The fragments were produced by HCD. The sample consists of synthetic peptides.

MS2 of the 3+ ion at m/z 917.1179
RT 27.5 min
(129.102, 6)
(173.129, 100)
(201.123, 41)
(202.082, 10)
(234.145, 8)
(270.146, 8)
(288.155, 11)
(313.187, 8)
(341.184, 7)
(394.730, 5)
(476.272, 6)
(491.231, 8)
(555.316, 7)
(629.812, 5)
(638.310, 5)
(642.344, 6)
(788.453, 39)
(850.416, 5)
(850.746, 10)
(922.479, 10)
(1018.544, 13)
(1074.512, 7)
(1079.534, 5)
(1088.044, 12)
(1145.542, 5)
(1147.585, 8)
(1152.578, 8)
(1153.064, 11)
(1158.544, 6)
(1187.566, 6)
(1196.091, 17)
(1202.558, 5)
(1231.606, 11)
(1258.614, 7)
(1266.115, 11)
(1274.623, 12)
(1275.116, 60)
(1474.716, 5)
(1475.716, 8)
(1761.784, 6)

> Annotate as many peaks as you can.
234.145 y2 +SK, 476.272 y4 +EL, 788.453 y7 +PSK, 394.730 y7²⁺, 1018.544 y9 +TE, 1147.585 y10 +E, 1475.716 y13 +AEQ, 1088.044 y19²⁺, 1196.091 y21²⁺ +SE, 1231.606 y22²⁺ +A, 1275.116 y23²⁺ +S, 850.416 y23³⁺, 201.123 b2 +TV, 288.155 b3 +S, 1274.623 b12, 1474.716 b14 +AE, 1258.614 b23²⁺, 129.102 y1-H2O, 629.812 y11-NH3²⁺, 1079.534 y19-NH3²⁺, 1187.566 y21-NH3²⁺, 1266.115 y23-H2O²⁺, 270.146 b3-H2O, 341.184 b4-H2O, 173.129 a2, 313.187 internal PSK, 555.316 internal PSKEL, 642.344 internal PSKELS, 850.746 y23³⁺ isotope

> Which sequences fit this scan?
TVSASESEDRLVAEQETEPSKELSK
Match confidence: high